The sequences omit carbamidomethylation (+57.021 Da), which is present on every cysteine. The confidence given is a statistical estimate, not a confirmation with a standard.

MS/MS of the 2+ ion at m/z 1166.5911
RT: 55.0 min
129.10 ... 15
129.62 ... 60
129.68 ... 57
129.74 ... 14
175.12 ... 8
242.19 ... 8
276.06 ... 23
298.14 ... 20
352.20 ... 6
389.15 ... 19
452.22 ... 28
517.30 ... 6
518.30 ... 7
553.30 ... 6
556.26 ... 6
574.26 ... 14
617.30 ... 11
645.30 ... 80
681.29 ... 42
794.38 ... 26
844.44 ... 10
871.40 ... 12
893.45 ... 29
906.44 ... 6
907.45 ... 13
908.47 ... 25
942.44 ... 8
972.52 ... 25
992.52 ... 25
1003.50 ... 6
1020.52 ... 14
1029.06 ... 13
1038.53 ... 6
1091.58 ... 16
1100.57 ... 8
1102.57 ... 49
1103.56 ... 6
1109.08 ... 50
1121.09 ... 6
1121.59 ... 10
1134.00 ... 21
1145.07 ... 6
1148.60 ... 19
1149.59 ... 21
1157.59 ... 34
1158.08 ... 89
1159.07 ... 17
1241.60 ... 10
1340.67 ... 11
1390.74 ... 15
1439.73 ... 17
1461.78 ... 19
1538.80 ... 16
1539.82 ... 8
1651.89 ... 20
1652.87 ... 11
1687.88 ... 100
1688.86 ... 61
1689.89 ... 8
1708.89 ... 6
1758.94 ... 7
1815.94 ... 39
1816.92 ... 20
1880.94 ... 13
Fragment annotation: 1687.88 -> y16, 1158.08 -> prec-NH3^2+, 645.30 -> b6, 1109.08 -> y21^2+, 681.29 -> y6, 1815.94 -> y18, 1157.59 -> prec-H2O^2+, 893.45 -> y8, 452.22 -> y3, 794.38 -> y7, 992.52 -> y9, 908.47 -> y18^2+, 972.52 -> y19^2+, 276.06 -> b2, 1651.89 -> b16, 298.14 -> int. APE, 389.15 -> b3, 1461.78 -> y14, 1439.73 -> b14, 1091.58 -> y10, 1538.80 -> b15, 1390.74 -> y13, 574.26 -> b5, 1029.06 -> y20^2+, 1880.94 -> b19, 871.40 -> b8, 1340.67 -> b13, 1241.60 -> b12, 844.44 -> y16^2+, 1100.57 -> y21-NH3^2+, 242.19 -> int. LK, 942.44 -> b9, 175.12 -> y1, 1758.94 -> y17, 556.26 -> b5-H2O, 1708.89 -> b17
Shortlist:
#1 DCLKGAPEAGNKVVVIGGDNYR | 99%
Modified residues: only the fixed ones
Elemental formula: C99H162N30O33S
Share of listed intensity explained: 64%
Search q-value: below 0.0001
From protein: Phosphoribosylformylglycinamidine synthase (purL, A0A139LU84)
Order taken from the database: P7-E8, G10-K12, G18-D19, N20-Y21

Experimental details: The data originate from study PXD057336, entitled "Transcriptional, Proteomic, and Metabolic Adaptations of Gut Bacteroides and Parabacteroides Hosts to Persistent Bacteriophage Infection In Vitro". The digest was prepared with trypsin. Peptides were fragmented with HCD and the spectra were recorded on Orbitrap Exploris 480.